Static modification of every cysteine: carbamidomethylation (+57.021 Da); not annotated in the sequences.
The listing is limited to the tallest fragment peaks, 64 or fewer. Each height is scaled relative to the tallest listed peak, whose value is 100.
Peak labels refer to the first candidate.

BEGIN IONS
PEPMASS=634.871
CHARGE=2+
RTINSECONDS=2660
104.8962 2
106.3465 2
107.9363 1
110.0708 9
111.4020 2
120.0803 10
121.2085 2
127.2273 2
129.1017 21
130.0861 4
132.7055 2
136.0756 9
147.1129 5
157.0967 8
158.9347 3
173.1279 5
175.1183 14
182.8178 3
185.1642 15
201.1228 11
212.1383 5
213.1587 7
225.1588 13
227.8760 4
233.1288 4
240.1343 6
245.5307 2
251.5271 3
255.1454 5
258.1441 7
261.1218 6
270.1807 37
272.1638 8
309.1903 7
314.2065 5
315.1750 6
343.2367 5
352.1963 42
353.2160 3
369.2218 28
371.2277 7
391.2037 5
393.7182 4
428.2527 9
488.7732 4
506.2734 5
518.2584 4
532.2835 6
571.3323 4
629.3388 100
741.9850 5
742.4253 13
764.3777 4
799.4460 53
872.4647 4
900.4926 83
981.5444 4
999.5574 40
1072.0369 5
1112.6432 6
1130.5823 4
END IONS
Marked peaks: 175.1183 [y1] | 369.2218 [y3] | 532.2835 [y4] | 629.3388 [y5] | 742.4253 [y6] | 799.4460 [y7] | 900.4926 [y8] | 999.5574 [y9] | 1112.6432 [y10] | 157.0967 [b2] | 270.1807 [b3] | 255.1454 [y2-NH3] | 352.1963 [y3-NH3] | 981.5444 [y9-H2O] | 129.1017 [a2] | 173.1279 [VT-CO internal] | 185.1642 [VI-CO internal] | 201.1228 [VT internal] | 213.1587 [VI internal] | 233.1288 [PY-CO internal] | 240.1343 [VTG-H2O internal] | 258.1441 [VTG internal] | 261.1218 [PY internal] | 314.2065 [IVT internal] | 371.2277 [IVTG internal] | 136.0756 [immonium Y]
Sequence: GVIVTGLPYPPR, probability 99%
Modifications: none | Formula: C60H97N15O15

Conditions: Conditions of this sample: run type: standard. The peptide ions were fragmented by HCD. Sample: chemically synthesised peptides.